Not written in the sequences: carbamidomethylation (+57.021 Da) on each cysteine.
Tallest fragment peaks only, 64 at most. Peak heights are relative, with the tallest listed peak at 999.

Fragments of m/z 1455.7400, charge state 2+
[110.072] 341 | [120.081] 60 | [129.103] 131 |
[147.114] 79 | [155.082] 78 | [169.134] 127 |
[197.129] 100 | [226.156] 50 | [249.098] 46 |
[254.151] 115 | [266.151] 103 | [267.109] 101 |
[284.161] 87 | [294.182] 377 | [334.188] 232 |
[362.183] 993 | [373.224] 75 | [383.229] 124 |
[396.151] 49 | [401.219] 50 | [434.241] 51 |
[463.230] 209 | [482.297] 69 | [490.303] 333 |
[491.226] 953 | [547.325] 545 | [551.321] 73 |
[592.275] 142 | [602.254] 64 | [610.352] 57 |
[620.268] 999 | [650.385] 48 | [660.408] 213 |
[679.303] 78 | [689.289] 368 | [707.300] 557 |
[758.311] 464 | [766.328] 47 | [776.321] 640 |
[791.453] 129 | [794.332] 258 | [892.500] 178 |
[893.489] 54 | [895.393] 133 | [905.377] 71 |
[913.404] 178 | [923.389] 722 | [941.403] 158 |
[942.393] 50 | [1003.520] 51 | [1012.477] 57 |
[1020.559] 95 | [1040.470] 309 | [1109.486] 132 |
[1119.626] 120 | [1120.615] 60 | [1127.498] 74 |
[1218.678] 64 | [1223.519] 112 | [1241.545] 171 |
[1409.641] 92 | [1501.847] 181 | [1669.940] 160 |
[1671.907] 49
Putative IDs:
#1 [Gln->pyro-Glu]-QLHEESSFVSNPAPSVVVQTMLGPVFK (prob. 99%)
Mods: cyclisation to pyroglutamate on the N-terminus; Theoretical neutral mass: 2909.4633 Da; Precursor error: +0.7 ppm; Explained intensity: 88%; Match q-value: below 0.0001; Protein's organism: Neurospora crassa; Residues whose order the peaks leave open: Q1-H3, P12-A13, P14-V17, P24-V25
Annotated peaks: 110.072 is imm(H), 120.081 is imm(F), 129.103 is y1-H2O+, 147.114 is y1+, 155.082 is internal-GP, 197.129 is a2+, 249.098 is internal-HE-H2O, 254.151 is internal-GPV, 266.151 is internal-PAP, 267.109 is internal-HE, 284.161 is internal-PSV, 294.182 is y2+, 334.188 is a3+, 362.183 is b3+, 383.229 is internal-PSVV, 396.151 is internal-HEE, 401.219 is internal-GPVF, 463.230 is a4+, 482.297 is internal-PSVVV, 490.303 is y4+, 491.226 is b4+, 547.325 is y5+, 551.321 is internal-PAPSVV, 592.275 is a5+, 602.254 is b5-H2O+, 620.268 is b5+, 660.408 is y6+, 679.303 is a6+, 689.289 is b6-H2O+, 707.300 is b6+, 776.321 is b7-H2O+, 791.453 is y7+, 794.332 is b7+, 892.500 is y8+, 913.404 is a8+, 923.389 is b8-H2O+, 941.403 is b8+, 1012.477 is a9+, 1020.559 is y9+, 1040.470 is b9+, 1109.486 is b10-H2O+, 1119.626 is y10+, 1127.498 is b10+, 1241.545 is b11+, 1409.641 is b13+, 1501.847 is y14+, 1669.940 is y16+

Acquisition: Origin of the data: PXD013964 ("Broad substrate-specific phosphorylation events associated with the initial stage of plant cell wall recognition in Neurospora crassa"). The analysed material came from Neurospora crassa. The digesting enzyme was trypsin. The data come from Q Exactive.